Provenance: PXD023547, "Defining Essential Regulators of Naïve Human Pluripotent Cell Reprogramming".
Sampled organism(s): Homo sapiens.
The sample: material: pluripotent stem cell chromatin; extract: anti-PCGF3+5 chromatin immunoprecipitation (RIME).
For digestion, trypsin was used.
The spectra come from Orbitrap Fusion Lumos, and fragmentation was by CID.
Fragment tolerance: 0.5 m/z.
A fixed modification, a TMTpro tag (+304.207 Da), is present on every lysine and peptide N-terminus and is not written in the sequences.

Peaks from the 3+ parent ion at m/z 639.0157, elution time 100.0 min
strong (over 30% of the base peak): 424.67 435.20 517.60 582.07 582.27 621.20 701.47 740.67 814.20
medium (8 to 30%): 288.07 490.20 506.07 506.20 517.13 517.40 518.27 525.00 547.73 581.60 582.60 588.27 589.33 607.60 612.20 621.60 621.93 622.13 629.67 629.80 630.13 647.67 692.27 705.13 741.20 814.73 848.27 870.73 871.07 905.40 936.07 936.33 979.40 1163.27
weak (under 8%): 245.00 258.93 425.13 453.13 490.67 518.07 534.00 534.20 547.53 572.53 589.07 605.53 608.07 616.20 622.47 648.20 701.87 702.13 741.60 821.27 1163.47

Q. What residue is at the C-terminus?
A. Arginine (R)

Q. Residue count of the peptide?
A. Its length is 14 residues.

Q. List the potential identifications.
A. {"GLLLFMDEADAFLR": "confident"}

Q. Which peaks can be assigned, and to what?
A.
288.07: y2
424.67: b5 2+
435.20: y3
506.20: y4
534.00: y9 2+
547.73: b7 2+
588.27: b3
607.60: y10 2+
612.20: b8 2+
621.20: y5
647.67: b9 2+
692.27: y6
701.47: b4
705.13: b10 2+
740.67: b11 2+
814.20: b12 2+
821.27: y7
870.73: b13 2+
936.33: y8
979.40: b6

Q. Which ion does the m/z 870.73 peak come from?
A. The peak at m/z 870.73 is assigned to b13 2+, which represents the first 13 residues (GLLLFMDEADAFL), charge 2+.

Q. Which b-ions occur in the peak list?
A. b3, b4, b5, b6, b7, b8, b9, b10, b11, b12 and b13.